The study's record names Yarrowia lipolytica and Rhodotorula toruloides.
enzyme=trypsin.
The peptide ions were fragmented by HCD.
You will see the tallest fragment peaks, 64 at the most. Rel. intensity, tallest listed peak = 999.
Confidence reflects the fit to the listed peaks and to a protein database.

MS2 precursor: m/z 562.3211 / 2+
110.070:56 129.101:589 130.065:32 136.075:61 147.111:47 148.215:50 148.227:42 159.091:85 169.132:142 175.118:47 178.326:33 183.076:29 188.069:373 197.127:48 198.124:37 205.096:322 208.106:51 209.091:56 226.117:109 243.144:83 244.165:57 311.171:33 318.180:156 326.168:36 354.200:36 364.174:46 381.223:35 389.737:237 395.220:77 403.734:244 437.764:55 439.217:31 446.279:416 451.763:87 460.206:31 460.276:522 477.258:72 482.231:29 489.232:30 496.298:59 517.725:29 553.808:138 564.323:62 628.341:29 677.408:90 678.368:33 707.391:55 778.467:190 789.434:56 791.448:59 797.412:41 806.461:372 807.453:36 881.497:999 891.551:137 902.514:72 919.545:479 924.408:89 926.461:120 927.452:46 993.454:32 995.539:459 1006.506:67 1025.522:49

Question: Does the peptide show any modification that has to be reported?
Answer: No, none to report.

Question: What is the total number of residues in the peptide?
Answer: Residues: 9.

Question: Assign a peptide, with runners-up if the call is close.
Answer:
1) KNPRPNVLW (confidence 99%)

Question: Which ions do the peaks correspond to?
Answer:
m/z 159.091: immonium W
m/z 205.096: y1
m/z 226.117: b2-NH3
m/z 243.144: b2
m/z 311.171: int. PNV
m/z 318.180: y2
m/z 354.200: b6++
m/z 395.220: b7-NH3++
m/z 403.734: b7++
m/z 451.763: b8-NH3++
m/z 460.276: b8++
m/z 496.298: b4
m/z 553.808: precursor-NH3++
m/z 564.323: int. PRPNV
m/z 628.341: y5
m/z 677.408: int. PRPNVL
m/z 707.391: b6
m/z 778.467: a7
m/z 789.434: b7-NH3
m/z 806.461: b7
m/z 881.497: y7
m/z 891.551: a8
m/z 902.514: b8-NH3
m/z 919.545: b8
m/z 995.539: y8